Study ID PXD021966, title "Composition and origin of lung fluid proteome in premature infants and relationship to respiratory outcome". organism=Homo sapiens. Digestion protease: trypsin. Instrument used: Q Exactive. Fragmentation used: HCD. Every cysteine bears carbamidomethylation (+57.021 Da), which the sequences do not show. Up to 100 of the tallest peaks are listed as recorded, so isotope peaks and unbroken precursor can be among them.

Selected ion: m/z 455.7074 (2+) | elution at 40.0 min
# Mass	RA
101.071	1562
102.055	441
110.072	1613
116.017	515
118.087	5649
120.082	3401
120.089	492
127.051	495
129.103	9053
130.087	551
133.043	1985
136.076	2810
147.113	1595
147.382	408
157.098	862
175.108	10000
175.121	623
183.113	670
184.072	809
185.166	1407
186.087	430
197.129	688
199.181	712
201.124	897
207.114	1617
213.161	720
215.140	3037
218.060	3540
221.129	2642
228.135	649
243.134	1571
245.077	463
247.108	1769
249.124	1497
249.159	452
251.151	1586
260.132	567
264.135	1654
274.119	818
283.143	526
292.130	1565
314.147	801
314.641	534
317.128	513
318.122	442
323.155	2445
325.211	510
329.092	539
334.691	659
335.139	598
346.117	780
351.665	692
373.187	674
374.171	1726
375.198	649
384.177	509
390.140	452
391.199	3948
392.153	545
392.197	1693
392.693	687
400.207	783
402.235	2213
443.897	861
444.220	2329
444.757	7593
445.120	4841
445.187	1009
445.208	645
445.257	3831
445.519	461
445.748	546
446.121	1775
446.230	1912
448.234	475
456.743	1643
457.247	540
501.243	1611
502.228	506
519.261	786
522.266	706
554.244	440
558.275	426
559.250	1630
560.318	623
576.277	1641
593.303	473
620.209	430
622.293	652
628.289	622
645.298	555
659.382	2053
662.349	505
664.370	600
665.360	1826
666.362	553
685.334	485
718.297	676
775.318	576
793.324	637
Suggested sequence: QYVQGCGV
Reliability: 0.99
Mods: only the fixed ones
Calculated monoisotopic mass: 909.4015 Da
Precursor mass error: -1.3 ppm
Intensity explained: 31%
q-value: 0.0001
From protein: Lysozyme C (LYZ, P61626)
Residues: 141-148
Organism: Homo sapiens
Residues whose order the peaks leave open: Q1-Y2
Peak assignments:
101.071,a1+
118.087,y1+
133.043,imm C(cam)
136.076,imm Y
157.098,y2-H2O+
175.108,y2+
264.135,a2+
274.119,b2-H2O+
292.130,b2+
317.128,y3-H2O+
335.139,y3+
346.117,internal QGC
373.187,b3-H2O+
374.171,b3-NH3+
391.199,b3+
445.187,internal VQGC
501.243,b4-H2O+
502.228,b4-NH3+
519.261,b4+
558.275,b5-H2O+
559.250,b5-NH3+
576.277,b5+
718.297,b6-H2O+
775.318,b7-H2O+
793.324,b7+